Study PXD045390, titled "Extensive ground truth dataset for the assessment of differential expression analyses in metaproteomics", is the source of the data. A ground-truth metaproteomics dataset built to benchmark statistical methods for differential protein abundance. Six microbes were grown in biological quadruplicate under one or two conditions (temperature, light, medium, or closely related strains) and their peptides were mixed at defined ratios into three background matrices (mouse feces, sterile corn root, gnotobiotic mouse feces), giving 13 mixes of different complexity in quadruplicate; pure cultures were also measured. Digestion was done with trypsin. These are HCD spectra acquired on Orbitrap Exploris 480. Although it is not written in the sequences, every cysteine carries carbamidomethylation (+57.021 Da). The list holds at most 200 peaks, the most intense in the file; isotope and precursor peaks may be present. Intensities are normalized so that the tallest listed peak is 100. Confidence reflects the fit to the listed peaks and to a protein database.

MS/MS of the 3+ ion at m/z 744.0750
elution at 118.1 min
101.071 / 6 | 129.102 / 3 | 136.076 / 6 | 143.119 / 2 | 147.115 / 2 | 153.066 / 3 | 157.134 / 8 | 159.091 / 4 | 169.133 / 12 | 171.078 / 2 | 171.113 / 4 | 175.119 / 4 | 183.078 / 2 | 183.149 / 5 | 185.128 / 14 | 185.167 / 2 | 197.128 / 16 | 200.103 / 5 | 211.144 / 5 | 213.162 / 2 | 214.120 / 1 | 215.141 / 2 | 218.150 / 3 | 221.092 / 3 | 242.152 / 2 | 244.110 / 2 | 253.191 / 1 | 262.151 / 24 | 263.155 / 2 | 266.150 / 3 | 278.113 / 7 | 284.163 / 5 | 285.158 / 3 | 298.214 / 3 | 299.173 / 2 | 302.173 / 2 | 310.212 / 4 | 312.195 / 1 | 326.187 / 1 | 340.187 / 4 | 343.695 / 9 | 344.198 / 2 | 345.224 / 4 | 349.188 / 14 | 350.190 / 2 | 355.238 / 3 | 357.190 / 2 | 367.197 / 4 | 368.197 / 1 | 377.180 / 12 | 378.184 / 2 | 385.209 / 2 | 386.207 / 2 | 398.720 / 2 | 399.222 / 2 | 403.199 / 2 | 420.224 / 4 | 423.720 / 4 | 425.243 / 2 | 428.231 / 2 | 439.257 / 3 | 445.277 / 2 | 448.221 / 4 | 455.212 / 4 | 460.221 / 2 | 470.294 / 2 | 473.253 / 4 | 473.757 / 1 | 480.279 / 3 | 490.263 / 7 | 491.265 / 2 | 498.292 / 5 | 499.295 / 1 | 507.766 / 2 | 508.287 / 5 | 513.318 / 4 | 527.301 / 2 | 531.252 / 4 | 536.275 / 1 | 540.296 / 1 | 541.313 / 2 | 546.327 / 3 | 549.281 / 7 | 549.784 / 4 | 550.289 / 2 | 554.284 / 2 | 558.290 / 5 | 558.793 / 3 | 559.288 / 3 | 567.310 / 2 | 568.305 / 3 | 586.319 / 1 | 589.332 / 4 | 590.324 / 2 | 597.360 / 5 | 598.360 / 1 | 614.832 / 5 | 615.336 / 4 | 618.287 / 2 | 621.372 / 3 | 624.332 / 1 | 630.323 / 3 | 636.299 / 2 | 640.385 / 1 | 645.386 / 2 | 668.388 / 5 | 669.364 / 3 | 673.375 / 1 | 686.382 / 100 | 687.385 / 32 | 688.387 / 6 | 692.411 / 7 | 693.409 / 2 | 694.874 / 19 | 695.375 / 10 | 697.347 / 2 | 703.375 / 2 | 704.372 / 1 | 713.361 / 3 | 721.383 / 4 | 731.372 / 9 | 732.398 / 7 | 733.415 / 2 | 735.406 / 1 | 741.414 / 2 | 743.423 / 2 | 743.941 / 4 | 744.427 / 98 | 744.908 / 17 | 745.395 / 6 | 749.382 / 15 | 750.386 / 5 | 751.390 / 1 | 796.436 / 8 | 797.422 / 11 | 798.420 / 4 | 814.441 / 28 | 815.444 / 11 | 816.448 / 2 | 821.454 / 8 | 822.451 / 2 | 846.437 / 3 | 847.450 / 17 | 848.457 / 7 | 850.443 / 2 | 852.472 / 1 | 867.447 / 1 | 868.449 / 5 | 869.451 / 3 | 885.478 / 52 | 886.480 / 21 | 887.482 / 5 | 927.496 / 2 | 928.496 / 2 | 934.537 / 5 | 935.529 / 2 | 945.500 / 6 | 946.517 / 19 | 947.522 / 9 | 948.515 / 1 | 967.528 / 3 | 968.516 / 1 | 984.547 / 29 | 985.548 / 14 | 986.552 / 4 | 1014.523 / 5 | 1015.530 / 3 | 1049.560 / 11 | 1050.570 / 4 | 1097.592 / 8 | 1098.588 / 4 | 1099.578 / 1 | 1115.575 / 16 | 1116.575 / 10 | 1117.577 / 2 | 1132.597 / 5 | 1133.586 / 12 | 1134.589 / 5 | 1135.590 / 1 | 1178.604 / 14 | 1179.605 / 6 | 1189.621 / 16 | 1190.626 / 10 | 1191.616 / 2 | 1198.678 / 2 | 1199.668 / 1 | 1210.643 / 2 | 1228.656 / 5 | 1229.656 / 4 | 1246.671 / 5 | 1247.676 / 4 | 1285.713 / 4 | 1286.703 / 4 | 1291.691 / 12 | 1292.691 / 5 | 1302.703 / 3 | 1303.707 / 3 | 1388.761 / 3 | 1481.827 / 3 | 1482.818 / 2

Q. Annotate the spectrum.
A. 101.071 = Q immonium; 136.076 = Y immonium; 143.119 = internal VA-CO; 169.133 = internal PV-CO; 171.113 = internal VA; 175.119 = y1+; 183.149 = internal LP-CO; 197.128 = internal PV; 200.103 = internal AQ; 211.144 = internal LP; 213.162 = internal LV; 214.120 = internal GGV; 215.141 = internal TL; 221.092 = b2+; 262.151 = y2+; 263.155 = y2+ iso1; 266.150 = internal PVS-H2O; 278.113 = b3+; 284.163 = internal PVS; 299.173 = internal VAQ; 302.173 = internal TSL; 310.212 = internal LPV; 343.695 = y6++; 344.198 = y6++ iso1; 349.188 = a4+; 350.190 = a4+ iso1; 377.180 = b4+; 378.184 = b4+ iso1; 385.209 = internal PVST; 398.720 = y7-H2O++; 399.222 = internal TSLP; 420.224 = a5+; 425.243 = internal PVLD; 448.221 = b5+; 490.263 = y4+; 491.265 = y4+ iso1; 498.292 = internal PVSTL; 499.295 = internal PVSTL iso1; 531.252 = b6-H2O+; 589.332 = y5+; 597.360 = internal PVSTLV; 598.360 = internal PVSTLV iso1; 618.287 = b7-H2O+; 636.299 = b7+; 686.382 = y6+; 687.385 = y6+ iso1; 688.387 = y6+ iso2; 721.383 = a8+; 731.372 = b8-H2O+; 741.414 = y14++; 749.382 = b8+; 750.386 = b8+ iso1; 751.390 = b8+ iso2; 796.436 = y7-H2O+; 797.422 = y7-NH3+; 798.420 = y7-NH3+ iso1; 814.441 = y7+; 815.444 = y7+ iso1; 816.448 = y7+ iso2; 846.437 = b9+; 868.449 = y8-NH3+; 869.451 = y8-NH3+ iso1; 885.478 = y8+; 886.480 = y8+ iso1; 887.482 = y8+ iso2; 927.496 = b10-H2O+; 928.496 = b10-H2O+ iso1; 945.500 = b10+; 967.528 = y9-NH3+; 984.547 = y9+; 985.548 = y9+ iso1; 986.552 = y9+ iso2; 1014.523 = b11-H2O+; 1015.530 = b11-H2O+ iso1; 1115.575 = b12-H2O+; 1116.575 = b12-H2O+ iso1; 1117.577 = b12-H2O+ iso2; 1133.586 = b12+; 1134.589 = b12+ iso1; 1135.590 = b12+ iso2; 1198.678 = y11+; 1228.656 = b13-H2O+; 1229.656 = b13-H2O+ iso1; 1246.671 = b13+; 1247.676 = b13+ iso1; 1285.713 = y12+; 1481.827 = y14+; 1482.818 = y14+ iso1

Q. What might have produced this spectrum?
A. YGGVATSLPVSTLVAQPVLDSR
Chance of being right: 99%
Another precursor seems to contribute: ALLGWVDSVTNIAK, charge 2, m/z 743.92; its peaks: 185.128 = b2+; 218.150 = y2+; 298.214 = b3+; 445.277 = y4+; 541.313 = b5+; 546.327 = y5+; 640.385 = b6+; 847.450 = y8+; 946.517 = y9+; 1132.597 = y10+; 1189.621 = y11+; 1302.703 = y12+